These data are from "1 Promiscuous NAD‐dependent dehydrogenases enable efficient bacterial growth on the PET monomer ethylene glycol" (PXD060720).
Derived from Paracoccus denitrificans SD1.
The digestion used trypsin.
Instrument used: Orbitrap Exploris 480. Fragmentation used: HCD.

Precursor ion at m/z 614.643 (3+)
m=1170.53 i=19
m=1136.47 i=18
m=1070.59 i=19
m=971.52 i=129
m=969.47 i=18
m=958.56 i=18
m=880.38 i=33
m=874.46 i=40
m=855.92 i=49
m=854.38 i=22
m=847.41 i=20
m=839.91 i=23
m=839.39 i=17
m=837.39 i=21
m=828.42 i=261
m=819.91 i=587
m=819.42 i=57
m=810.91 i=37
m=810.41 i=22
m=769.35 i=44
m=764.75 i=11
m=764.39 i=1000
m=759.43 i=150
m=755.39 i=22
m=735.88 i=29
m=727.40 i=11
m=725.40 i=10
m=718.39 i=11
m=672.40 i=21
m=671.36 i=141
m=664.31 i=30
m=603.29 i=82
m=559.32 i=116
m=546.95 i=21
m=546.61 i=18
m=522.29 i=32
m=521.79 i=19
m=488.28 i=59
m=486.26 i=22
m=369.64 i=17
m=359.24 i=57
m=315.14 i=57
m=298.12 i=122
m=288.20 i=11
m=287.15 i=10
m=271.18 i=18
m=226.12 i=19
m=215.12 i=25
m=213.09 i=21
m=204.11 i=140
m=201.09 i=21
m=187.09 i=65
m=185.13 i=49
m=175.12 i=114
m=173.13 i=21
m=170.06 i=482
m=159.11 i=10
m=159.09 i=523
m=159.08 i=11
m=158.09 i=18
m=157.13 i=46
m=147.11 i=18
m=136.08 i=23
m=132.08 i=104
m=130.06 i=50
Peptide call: WQGEDRVPDSLAEAIR
Certainty: confident, 99%
Close rivals: n/a
Mods: none | Explained intensity: 71% | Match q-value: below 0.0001 | Organism: Paracoccus denitrificans
Peak identities:
m/z 157.13: int(LA-CO)
m/z 158.09: y1-NH3
m/z 159.09: imm(W)
m/z 175.12: y1
m/z 185.13: int(LA)
m/z 201.09: int(AE)
m/z 213.09: int(PD)
m/z 271.18: y2-NH3
m/z 287.15: a2
m/z 288.20: y2
m/z 298.12: b2-NH3
m/z 315.14: b2
m/z 359.24: y3
m/z 486.26: y9++
m/z 488.28: y4
m/z 559.32: y5
m/z 671.36: y12++
m/z 735.88: y13++
m/z 755.39: y14-H2O++
m/z 759.43: y7
m/z 764.39: y14++
m/z 769.35: b14-NH3++
m/z 819.42: y15-H2O++
m/z 819.91: y15-NH3++
m/z 828.42: y15++
m/z 854.38: b7-NH3
m/z 874.46: y8
m/z 971.52: y9
m/z 1070.59: y10